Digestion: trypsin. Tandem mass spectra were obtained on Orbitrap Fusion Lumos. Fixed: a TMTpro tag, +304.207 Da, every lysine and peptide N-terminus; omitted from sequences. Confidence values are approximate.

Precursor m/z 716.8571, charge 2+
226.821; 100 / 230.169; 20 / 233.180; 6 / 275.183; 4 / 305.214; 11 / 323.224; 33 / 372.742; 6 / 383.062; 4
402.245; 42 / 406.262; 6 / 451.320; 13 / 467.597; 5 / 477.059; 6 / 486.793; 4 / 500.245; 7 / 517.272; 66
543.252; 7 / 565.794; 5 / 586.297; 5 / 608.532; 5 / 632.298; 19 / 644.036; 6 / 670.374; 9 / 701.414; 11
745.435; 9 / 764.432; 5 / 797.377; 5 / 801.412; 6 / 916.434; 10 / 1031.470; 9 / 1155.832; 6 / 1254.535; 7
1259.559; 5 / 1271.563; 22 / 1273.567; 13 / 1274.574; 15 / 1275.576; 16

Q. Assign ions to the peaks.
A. 402.245 is y(3), 517.272 is y(4), 632.298 is y(5), 406.262 is b(1), 670.374 is b(3), 801.412 is b(4), 916.434 is b(5), 1031.470 is b(6), 500.245 is y(4)-NH3, 305.214 is cleaved tag

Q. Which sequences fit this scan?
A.
#1 TYTMN[Deamidated]DLNR (prob. 0.99)

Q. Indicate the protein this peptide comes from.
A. Uncharacterized protein (Bd0874, Q6MPI0), residues 207 to 215.

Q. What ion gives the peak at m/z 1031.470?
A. Ion: b(6). m/z: 1031.470. Corresponds to the first 6 residues (TYTMND), charge 1+.

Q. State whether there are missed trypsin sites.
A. No missed sites.